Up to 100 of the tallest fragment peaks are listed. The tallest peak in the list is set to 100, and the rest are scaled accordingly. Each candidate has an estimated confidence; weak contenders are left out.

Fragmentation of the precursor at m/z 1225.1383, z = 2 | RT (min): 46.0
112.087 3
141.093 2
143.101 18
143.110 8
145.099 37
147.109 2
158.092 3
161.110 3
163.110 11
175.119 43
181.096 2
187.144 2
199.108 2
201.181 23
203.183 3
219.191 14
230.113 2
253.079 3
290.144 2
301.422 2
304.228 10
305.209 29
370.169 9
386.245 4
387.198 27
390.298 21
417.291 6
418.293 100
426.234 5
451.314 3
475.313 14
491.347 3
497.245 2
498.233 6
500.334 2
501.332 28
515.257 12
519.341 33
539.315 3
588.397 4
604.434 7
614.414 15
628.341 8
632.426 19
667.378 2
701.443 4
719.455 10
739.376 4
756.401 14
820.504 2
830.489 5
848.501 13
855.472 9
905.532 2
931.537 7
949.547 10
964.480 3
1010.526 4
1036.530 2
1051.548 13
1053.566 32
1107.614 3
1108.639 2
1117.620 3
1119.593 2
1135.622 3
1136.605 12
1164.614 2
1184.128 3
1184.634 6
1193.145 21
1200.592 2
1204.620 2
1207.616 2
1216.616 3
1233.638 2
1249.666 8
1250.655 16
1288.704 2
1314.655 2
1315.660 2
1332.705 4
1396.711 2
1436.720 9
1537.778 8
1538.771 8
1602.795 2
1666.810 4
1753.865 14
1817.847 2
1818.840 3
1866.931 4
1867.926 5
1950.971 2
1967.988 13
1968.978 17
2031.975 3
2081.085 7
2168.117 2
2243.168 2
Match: (itraq8)-ITISETWNM(ox)PTVQIQPDR (99%)
PTMs: an iTRAQ 8-plex tag on the N-terminus and oxidation on M9 | Error: -0.2 ppm | Intensity explained: 68% | Backbone bonds with an ion: 16 of 17 | Measured neutral mass: 2448.262 Da | Order not fixed by the main ion series: P10-T11
Peak assignments:
  175.119 y1
  290.144 y2
  387.198 y3
  515.257 y4
  628.341 y5
  756.401 y6
  855.472 y7
  1053.566 y9
  1200.592 y10
  1314.655 y11
  1817.847 y15
  2031.975 y17
  418.293 b1
  519.341 b2
  632.426 b3
  719.455 b4
  848.501 b5
  949.547 b6
  1135.622 b7
  1249.666 b8
  1396.711 b9
  158.092 y1-NH3
  370.169 y3-NH3
  497.245 y4-H2O
  498.233 y4-NH3
  739.376 y6-NH3
  1036.530 y9-NH3
  1136.605 y10-CH4SO
  1436.720 y12-CH4SO
  1537.778 y13-CH4SO
  1666.810 y14-CH4SO
  1866.931 y16-CH4SO
  1967.988 y17-CH4SO
  501.332 b2-H2O
  614.414 b3-H2O
  701.443 b4-H2O
  830.489 b5-H2O
  931.537 b6-H2O
  1117.620 b7-H2O
  1332.705 b9-CH4SO
  390.298 a1
  491.347 a2
  604.434 a3
  820.504 a5
  1216.616 p-NH3++
  181.096 PT-H2O internal
  199.108 PT internal
  426.234 PTVQ internal
  539.315 PTVQI internal
  667.378 PTVQIQ internal
  112.087 immonium R-NH3
  305.209 intact tag
  1315.660 y11 isotope
  1538.771 y13-CH4SO isotope
  1818.840 y15 isotope
  1867.926 y16-CH4SO isotope
  1968.978 y17-CH4SO isotope

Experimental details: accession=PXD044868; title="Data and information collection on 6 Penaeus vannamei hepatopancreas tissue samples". The sample originates from Penaeus vannamei. Shrimp (Penaeus vannamei) were injected with dsRNA against interferon regulatory factor (PvIRF) or control EGFP dsRNA, then infected with white spot syndrome virus 12 h later. Hepatopancreas was collected 12 h after infection, pooled into three subgroups per group, and profiled by iTRAQ quantitative proteomics. Sample conditions: material: hepatopancreas; treatment: white spot syndrome virus infection; time: 12 h post infection. Proteolysis: trypsin. The data come from Q Exactive HF.